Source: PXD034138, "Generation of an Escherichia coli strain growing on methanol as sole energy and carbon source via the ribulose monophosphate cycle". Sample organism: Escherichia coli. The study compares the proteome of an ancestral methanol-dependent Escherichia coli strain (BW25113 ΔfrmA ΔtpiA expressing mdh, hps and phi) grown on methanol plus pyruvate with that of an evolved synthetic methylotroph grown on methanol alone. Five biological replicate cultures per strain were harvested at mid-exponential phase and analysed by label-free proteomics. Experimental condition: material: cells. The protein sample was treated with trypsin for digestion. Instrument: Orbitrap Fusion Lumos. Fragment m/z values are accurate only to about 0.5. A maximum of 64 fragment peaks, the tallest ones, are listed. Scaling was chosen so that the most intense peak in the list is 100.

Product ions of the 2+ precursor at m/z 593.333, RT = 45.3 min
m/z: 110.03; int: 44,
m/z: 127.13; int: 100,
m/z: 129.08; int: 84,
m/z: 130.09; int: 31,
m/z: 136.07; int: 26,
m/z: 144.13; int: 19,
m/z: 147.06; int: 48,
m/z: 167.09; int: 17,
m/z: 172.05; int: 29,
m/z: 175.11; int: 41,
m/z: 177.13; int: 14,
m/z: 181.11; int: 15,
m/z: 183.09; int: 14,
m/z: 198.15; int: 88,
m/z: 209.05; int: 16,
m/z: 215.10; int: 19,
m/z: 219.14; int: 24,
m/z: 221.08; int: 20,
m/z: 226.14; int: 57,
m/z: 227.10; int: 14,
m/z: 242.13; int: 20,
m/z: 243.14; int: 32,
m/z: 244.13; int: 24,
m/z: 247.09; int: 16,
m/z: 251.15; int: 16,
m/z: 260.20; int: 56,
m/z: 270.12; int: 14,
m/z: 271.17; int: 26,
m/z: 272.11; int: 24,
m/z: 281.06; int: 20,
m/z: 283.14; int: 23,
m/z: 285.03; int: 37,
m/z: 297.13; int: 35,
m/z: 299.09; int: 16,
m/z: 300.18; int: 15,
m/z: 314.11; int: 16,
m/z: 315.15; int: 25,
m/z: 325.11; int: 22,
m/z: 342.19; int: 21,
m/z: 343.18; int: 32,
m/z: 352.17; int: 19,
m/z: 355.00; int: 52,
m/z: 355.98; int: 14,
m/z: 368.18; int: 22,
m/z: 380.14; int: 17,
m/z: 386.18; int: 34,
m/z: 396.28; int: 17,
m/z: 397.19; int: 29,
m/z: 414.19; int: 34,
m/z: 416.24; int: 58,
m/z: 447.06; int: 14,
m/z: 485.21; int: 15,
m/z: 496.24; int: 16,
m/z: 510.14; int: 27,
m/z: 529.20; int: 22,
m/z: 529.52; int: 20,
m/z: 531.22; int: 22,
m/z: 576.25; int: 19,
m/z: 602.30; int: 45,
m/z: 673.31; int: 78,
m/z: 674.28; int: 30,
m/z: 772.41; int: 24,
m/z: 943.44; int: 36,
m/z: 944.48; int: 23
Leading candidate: [Carbamyl]-KAGNVAADGVIK, 0.90
Mods: carbamylation on the N-terminus
Molecular formula: C50H88N16O17
Explained intensity: 43%
Source protein: Elongation factor Ts (tsf, P0A6P3)
Protein positions: 52-63
Order not shown by the fragments: G3-N4, G9-V10
Annotated peaks:
| m/z | ion |
|---|---|
| 147.06 | y1 |
| 260.20 | y2 |
| 416.24 | y4 |
| 531.22 | y5 |
| 602.30 | y6 |
| 673.31 | y7 |
| 772.41 | y8 |
| 943.44 | y10 |
| 172.05 | b1 |
| 243.14 | b2 |
| 414.19 | b4 |
| 129.08 | y1-H2O |
| 242.13 | y2-H2O |
| 342.19 | y3-NH3 |
| 226.14 | b2-NH3 |
| 283.14 | b3-NH3 |
| 397.19 | b4-NH3 |
| 496.24 | b5-NH3 |
| 144.13 | a1 |
| 215.10 | a2 |
| 485.21 | a5 |
| 674.28 | y7 13C |
| 944.48 | y10 13C |